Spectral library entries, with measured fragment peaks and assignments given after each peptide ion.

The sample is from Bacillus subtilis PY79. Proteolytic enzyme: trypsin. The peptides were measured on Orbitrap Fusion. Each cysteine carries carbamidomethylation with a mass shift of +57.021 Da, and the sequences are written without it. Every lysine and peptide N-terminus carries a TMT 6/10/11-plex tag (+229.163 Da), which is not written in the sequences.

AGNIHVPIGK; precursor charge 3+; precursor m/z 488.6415
110.071	60	immonium H
120.081	1	?
176.160	2	?
178.232	1	?
183.149	10	int(PI-CO)
188.160	1	?
200.140	1	?
209.140	2	?
211.144	2	int(PI)
230.170	13	intact tag
248.181	8	?
259.265	41	?
301.208	2	b1
358.230	3	b2
376.277	8	y1
433.298	45	y2
444.278	4	a3
471.272	1	?
472.273	52	b3
485.305	2	?
546.383	20	y3
556.366	4	?
557.362	47	a4
584.356	2	?
585.357	100	b4
625.425	2	y4-H2O
642.433	1	?
643.436	81	y4
678.427	3	?
694.422	30	a5
722.417	35	b5
742.505	4	y5
793.491	3	a6
821.484	2	b6
1290.832	1	?
Estimated probability: 99%

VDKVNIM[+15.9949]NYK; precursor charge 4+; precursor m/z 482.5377
110.071	2	?
120.081	1	?
136.076	6	immonium Y
176.160	1	?
180.102	1	?
216.066	1	?
230.171	13	intact tag
248.181	3	?
259.267	28	?
313.244	2	?
329.239	2	b1
330.271	1	?
376.277	24	y1
400.765	2	?
444.267	5	b2
450.302	1	?
485.313	1	?
507.322	4	?
539.341	10	y2
549.325	1	?
563.868	1	?
570.358	1	?
619.331	2	?
636.358	6	y3-NH3
646.342	2	?
650.353	1	?
653.384	14	y3
688.477	1	?
716.473	3	?
719.395	5	?
736.422	2	y4-CH4SO
742.464	1	?
747.390	2	?
773.530	3	a3
801.525	29	b3
828.512	1	?
856.507	4	?
872.599	11	a4
900.591	24	b4
917.621	3	?
942.600	2	?
943.636	1	?
948.594	1	?
963.614	3	?
970.644	3	?
976.585	2	?
986.639	19	a5
1014.638	100	b5
1033.611	6	?
1099.727	20	a6
1109.709	1	b6-H2O
1127.719	18	b6
1166.769	1	?
1210.760	3	b7-CH4SO
1227.786	5	?
1262.754	1	?
1274.758	3	b7
1279.785	3	?
1324.804	3	b8-CH4SO
1388.802	1	b8
1845.105	3	?
Estimated probability: 99%